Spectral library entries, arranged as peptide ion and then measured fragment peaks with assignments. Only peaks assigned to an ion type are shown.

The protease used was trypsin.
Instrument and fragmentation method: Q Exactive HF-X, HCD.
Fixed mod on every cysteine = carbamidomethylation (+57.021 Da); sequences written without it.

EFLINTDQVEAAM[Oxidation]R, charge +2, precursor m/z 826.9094
175.121 8 y1
216.101 11 int. NT
228.138 8 int. IN
249.127 34 a2
259.112 14 b2-H2O
277.122 100 b2
372.197 30 b3-H2O
390.208 72 b3
393.197 11 y3
464.235 20 y4
529.279 7 y5-CH4SO
593.280 25 y5
692.349 16 y6
756.414 7 y7-CH4SO
820.409 15 y7
871.440 10 y8-CH4SO
935.439 22 y8
972.487 12 y9-CH4SO
1036.488 23 y9
1086.533 37 y10-CH4SO
1132.514 7 y10-H2O
1133.512 14 y10-NH3
1150.531 63 y10
1199.625 13 y11-CH4SO
1263.616 19 y11
Confidence: fairly confident

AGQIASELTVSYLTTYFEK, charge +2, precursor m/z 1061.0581
101.073 75 a2
257.128 100 b3
342.217 22 a4
370.214 26 b4
423.231 22 y3
586.294 24 y4
1151.577 63 y9
1250.647 29 y10
1351.695 41 y11
1464.782 27 y12
1680.865 28 y14
1681.880 50 y14 iso1
1751.899 22 y15
Confidence: confident